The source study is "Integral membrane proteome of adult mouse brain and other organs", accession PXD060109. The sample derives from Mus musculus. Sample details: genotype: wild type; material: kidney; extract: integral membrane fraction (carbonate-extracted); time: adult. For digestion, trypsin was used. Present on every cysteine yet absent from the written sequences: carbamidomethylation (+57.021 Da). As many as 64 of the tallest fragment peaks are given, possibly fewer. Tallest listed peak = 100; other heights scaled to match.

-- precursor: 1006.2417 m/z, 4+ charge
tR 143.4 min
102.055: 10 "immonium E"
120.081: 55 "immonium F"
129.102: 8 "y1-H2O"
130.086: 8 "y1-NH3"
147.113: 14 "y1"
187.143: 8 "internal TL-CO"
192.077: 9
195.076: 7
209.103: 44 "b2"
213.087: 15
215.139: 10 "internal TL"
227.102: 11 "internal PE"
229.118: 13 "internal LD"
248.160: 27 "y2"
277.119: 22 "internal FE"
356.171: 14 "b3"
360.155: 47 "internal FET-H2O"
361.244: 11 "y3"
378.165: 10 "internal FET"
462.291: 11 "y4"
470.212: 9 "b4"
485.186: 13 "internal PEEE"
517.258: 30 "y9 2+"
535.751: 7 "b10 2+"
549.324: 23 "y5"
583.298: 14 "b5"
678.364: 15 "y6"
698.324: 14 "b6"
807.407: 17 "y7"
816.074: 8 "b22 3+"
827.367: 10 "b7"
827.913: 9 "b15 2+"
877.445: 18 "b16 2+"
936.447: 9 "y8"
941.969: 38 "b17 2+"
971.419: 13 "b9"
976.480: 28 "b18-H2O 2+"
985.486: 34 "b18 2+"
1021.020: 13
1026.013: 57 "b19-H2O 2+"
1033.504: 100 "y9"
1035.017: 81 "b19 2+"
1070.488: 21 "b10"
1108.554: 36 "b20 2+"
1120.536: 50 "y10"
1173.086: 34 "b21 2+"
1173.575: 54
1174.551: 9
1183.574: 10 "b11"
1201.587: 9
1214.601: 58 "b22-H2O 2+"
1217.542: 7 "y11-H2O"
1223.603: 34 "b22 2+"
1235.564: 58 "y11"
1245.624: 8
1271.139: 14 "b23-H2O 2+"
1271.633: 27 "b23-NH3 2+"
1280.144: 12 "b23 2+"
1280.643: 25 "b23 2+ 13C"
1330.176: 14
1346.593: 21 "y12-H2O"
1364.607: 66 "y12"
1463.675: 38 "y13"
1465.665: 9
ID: AHFNLDESGVLSLDRVESVFETLVEDSPEEESTLTK
Estimated confidence: 99%
Mods: none
Molecular formula: C174H273N43O66
Precursor error: +1.2 ppm
Share of listed intensity explained: 90%
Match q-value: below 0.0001
Source protein: Hypoxia up-regulated protein 1 (Hyou1, Q9JKR6)
Protein positions: 541-576
Organism: Mus musculus
Precursor neutral mass: 4020.938 Da
Order not shown by the fragments: A1-H2, S8-G9, S12-R15